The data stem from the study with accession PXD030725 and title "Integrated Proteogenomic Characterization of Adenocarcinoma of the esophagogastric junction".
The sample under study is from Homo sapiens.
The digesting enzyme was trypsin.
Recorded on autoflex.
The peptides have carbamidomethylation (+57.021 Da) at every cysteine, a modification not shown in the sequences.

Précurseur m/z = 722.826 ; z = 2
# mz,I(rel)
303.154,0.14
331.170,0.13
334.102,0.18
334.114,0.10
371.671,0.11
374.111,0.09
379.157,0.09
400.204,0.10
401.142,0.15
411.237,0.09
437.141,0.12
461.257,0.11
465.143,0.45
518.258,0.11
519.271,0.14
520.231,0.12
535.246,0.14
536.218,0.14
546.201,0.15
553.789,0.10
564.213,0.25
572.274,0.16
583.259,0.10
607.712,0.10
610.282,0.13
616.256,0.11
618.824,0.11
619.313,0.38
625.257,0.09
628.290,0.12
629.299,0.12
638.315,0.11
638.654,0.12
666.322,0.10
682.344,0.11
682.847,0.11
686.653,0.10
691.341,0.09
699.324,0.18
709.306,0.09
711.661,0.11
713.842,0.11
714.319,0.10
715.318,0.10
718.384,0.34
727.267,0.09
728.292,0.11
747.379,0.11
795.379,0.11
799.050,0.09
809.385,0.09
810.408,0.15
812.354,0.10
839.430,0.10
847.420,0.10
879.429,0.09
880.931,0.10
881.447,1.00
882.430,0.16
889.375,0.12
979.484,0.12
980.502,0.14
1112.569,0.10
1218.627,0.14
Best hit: M[Oxidation]ADMVYVTQSAGR [0.90] or MADM[Oxidation]VYVTQSAGR [0.10]
The doubt is over which residue is modified.
Molecular formula: C59H97N17O21S2
Theoretical neutral mass: 1443.6486 Da
Bond coverage: 6 of 12
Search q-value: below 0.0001
Protein: U5 small nuclear ribonucleoprotein 200 kDa helicase (SNRNP200, O75643)
Location: 1078-1090
Organism: Homo sapiens
Termini: one end was not made by the enzyme
Residues the ladder does not order: M1-D3, Q9-R13
Fragment assignments, assuming the first: b3 334.102; b4-CH4SO 401.142; b4 465.143; y5 518.258; a5 536.218; b5-H2O 546.201; b5 564.213; y6 619.313; prec-NH3++ 714.319; y7 718.384; b6 727.267; y8 881.447; y9 980.502